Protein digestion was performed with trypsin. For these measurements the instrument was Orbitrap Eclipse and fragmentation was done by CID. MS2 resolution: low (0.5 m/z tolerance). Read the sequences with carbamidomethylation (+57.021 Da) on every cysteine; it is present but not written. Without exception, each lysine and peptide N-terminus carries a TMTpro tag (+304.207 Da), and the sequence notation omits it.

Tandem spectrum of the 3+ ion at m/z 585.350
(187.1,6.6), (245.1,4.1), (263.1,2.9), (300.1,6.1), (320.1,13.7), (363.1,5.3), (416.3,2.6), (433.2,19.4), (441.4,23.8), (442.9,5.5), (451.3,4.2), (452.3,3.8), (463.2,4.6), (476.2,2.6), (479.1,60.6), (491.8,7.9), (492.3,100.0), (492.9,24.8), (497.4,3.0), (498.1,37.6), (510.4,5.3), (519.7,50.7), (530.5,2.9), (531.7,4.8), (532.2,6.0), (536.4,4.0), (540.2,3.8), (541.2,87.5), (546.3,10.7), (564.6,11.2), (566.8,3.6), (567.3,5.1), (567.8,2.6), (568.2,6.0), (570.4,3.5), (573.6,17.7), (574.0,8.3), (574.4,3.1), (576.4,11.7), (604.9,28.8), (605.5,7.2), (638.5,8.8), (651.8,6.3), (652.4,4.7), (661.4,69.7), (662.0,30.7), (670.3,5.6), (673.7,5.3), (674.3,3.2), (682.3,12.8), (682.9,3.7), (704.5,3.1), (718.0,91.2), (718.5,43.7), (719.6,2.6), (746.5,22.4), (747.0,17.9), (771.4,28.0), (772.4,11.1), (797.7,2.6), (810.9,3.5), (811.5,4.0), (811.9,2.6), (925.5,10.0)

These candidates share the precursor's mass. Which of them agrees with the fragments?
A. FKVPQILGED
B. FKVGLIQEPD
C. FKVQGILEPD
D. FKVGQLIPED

FKVPQILGED, labeled A.

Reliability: high
Peak assignments: y2 at 263.1, y3 at 320.1, y4 at 433.2, y5 at 546.3, y6 at 674.3, y7 at 771.4, b3(2+) at 492.3, b4(2+) at 541.2, b5(2+) at 604.9, b6(2+) at 661.4, b7(2+) at 718.0, b8(2+) at 746.5, y2-H2O at 245.1, y7 isotope at 772.4